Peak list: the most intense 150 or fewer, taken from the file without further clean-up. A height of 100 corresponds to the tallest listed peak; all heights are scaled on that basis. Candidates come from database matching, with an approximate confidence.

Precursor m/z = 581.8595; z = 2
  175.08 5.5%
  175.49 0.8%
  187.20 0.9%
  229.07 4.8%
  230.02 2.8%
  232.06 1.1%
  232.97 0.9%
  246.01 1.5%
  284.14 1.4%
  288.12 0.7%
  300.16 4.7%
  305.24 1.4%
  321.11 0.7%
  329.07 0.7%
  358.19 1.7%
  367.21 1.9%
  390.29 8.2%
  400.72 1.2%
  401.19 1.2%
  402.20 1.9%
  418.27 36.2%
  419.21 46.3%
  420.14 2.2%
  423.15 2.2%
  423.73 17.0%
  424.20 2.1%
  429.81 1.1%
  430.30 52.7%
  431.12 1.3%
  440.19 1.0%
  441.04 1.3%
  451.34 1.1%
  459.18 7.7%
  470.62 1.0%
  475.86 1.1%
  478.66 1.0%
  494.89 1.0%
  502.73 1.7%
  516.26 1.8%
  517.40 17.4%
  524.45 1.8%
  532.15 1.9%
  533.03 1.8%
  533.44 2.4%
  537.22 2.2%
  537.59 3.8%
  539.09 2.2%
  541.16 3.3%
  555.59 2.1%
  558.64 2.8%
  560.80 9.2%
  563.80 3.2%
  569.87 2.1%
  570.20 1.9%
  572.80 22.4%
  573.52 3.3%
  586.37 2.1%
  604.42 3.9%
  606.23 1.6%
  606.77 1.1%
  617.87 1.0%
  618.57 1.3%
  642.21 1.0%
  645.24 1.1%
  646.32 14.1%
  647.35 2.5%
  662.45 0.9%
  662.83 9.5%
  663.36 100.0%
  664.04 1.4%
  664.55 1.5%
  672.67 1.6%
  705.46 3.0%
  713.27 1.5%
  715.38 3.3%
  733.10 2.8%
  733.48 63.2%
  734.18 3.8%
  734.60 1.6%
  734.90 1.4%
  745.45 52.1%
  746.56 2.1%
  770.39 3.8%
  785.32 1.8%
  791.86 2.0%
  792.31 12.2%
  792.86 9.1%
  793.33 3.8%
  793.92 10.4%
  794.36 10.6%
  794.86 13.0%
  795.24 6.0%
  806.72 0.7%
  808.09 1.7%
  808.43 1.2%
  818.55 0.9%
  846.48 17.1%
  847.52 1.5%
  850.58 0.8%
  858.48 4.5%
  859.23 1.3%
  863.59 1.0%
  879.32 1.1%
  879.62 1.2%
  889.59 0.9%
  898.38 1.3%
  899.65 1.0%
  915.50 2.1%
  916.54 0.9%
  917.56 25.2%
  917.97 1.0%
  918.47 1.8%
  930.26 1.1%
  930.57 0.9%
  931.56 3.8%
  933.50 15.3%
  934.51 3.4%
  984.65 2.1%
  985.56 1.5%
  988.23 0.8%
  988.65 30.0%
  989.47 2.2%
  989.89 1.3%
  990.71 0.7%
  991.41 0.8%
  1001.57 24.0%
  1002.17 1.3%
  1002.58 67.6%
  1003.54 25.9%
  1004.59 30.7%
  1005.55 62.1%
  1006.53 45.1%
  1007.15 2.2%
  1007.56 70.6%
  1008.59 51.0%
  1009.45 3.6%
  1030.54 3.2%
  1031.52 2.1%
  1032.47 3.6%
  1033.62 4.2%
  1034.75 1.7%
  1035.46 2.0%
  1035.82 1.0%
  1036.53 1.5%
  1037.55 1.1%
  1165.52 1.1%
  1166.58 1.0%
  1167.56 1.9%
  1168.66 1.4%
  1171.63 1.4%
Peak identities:
b4 733.48
y4 430.30
y7 745.45
b1 418.27
b7 988.65
b6 917.56
p-18^2 572.80
b2 517.40
b5 846.48
y6 646.32
a1 390.29
y1 175.08
y2-17 229.07
y3-17 300.16
b3 604.42
b4-18 715.38
a4 705.46
y6 13C 647.35
b7 13C 989.47
b3-18 586.37
y7 13C 746.56
b5 13C 847.52
y4 13C 431.12
Interpretation: [TMTpro]-IVSELAAR
Estimated confidence: high
Elemental formula: C45[13C]7H92N12[15N]2O15
Calculated monoisotopic mass: 1161.7042 Da
Matched intensity: 31%
Bonds covered: 7 of 7
Order taken from the database: none

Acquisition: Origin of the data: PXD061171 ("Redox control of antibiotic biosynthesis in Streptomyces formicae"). Origin (species): Streptomyces formicae. The proteins had been digested by trypsin. Fragment spectra were generated by CID and measured on Orbitrap Eclipse. Fragment masses are of low resolution, good to about 0.5 m/z.